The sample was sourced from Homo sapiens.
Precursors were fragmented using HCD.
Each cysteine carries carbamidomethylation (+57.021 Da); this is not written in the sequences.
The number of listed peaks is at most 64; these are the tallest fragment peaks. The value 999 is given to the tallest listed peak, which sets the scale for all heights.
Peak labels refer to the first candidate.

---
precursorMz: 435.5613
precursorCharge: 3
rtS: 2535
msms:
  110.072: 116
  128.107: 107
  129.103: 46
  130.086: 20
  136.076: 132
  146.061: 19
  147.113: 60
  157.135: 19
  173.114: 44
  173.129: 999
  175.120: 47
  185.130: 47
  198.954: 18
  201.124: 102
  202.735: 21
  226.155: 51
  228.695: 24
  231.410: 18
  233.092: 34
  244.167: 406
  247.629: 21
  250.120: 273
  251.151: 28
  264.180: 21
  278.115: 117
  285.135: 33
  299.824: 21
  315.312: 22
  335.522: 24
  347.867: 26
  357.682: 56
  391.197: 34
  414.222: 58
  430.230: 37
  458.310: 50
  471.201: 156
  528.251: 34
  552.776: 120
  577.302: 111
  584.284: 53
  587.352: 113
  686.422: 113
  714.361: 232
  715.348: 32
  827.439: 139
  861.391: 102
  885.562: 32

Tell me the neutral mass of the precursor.
1303.662 Da, which is the difference m/z − 1.00728 multiplied by 3.

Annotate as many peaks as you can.
110.072 is Imm-H | 129.103 is y1-H2O | 130.086 is y1-NH3 | 136.076 is Imm-Y | 147.113 is y1 | 173.129 is a2 | 201.124 is b2 | 226.155 is y2-H2O | 244.167 is y2 | 250.120 is int(NY-CO) | 251.151 is int(LH) | 278.115 is int(NY) | 285.135 is int(HF) | 357.682 is y6++ | 391.197 is int(INY) | 414.222 is y7++ | 430.230 is y4 | 471.201 is int(HFGE) | 552.776 is y9++ | 577.302 is y5 | 714.361 is y6 | 827.439 is y7

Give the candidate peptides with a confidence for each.
SINYLHFGEPK
Match confidence: very high

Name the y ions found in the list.
y1, y2, y4, y5, y6, y7 and y9.